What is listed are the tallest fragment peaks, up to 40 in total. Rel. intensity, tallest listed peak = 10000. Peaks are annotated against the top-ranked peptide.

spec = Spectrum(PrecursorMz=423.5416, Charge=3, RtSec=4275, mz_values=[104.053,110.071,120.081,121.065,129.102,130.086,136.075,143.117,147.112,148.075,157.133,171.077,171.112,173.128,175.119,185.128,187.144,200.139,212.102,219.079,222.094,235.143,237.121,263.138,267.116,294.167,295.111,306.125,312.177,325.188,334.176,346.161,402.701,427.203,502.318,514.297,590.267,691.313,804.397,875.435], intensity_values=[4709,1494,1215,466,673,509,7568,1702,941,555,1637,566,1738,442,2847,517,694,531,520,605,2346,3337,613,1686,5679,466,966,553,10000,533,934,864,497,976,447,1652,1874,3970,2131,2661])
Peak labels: y1 = 175.119, y2 = 312.177, y3 = 427.203, y4 = 590.267, y5 = 691.313, y5++ = 346.161, y6 = 804.397, y6++ = 402.701, y7 = 875.435, b2 = 295.111, y2-H2O = 294.167, a2 = 267.116, int. VA-CO = 143.117, int. AL-CO = 157.133, int. VA = 171.112, int. AL = 185.128, int. YV-CO = 235.143, int. YV = 263.138, int. YVA = 334.176, M immonium = 104.053, H immonium = 110.071, Y immonium = 136.075
Ranking:
1. MYVALTYDHR (confidence 0.99)
Modified residues: none; Matched intensity: 81%; Cleavages seen: 8 of 9; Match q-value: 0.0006; Protein match: Dihydrolipoyllysine-residue succinyltransferase component of 2-oxoglutarate dehydrogenase complex, mitochondrial (Dlst, Q9D2G2); Organism: Mus musculus; Termini: one end was not made by the enzyme

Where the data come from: Source species: Mus musculus. The sample: genotype: wild type. The protein sample was treated with trypsin for digestion. Fragmentation: HCD; instrument: Q Exactive Plus.